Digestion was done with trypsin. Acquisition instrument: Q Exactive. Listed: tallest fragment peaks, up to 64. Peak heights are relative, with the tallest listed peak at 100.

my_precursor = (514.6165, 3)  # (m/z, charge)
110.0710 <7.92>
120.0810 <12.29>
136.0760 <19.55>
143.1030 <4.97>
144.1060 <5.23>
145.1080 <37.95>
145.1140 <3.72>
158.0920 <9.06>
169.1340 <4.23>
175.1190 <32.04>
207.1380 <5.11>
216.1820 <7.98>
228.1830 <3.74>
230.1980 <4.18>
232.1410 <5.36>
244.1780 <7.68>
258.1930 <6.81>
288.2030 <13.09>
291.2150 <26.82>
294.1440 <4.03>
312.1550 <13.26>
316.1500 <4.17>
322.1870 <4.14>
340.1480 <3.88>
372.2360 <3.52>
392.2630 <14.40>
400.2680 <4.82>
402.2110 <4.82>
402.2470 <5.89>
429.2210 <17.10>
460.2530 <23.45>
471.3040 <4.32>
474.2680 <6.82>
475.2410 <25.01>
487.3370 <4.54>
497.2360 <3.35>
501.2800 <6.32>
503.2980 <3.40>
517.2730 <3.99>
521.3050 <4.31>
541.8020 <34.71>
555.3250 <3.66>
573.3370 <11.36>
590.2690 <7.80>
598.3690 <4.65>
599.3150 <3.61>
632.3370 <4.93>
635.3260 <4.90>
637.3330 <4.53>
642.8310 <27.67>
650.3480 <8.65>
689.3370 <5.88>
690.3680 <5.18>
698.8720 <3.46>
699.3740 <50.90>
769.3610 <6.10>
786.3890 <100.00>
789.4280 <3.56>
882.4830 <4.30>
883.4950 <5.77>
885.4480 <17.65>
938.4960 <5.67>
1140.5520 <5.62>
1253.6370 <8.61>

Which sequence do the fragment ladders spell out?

With m/z 514.6165 and charge 3+, the precursor has a neutral mass of 1540.828 Da.

y ladder (C-terminus first), start = water + proton (19.018):
y1 291.2150: +272.1972 = K(+144.10)
y2 392.2630: +101.0480 = T
y3 521.3050: +129.0420 = E
y4 650.3480: +129.0430 = E
What is left from the last y ion to MH+: 891.49 = a gap (residues unknown)

In the b series, reading runs from the N-terminus and begins at a proton (1.007):
b1 258.1930: +257.1857 = L/I with the terminal +144.10
b3 460.2530: +202.0600 = a gap that fits A + M, or D + S (order open)
b4 573.3370: +113.0840 = L/I

Given the precursor mass, the b ion at 573.3370 and the y ion at 650.3480 break bonds that are 319.16 apart: a gap that fits R + Y (order open)

The steps fix [+144.1021]-L<202.0600>L<319.16>EETK[+144.1021], where a mass stands for residues that they leave open. I and L are not distinguished.

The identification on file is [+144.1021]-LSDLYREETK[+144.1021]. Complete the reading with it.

SD accounts for the 202.0600 gap (calc. 202.059).
YR accounts for the 319.16 gap (calc. 319.164).
Peptide mass: 1540.834 Da (calculated).

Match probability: 99%
Fragment assignments: 136.08 Y immonium, 145.11 whole tag, 230.20 a1, 258.19 b1, 291.22 y1, 316.15 int SDL, 392.26 y2, 460.25 b3, 503.30 y3-H2O, 521.31 y3, 541.80 y7 2+, 555.33 b4-H2O, 573.34 b4, 599.32 y8 2+, 632.34 y4-H2O, 642.83 y9 2+, 650.35 y4, 789.43 y5-NH3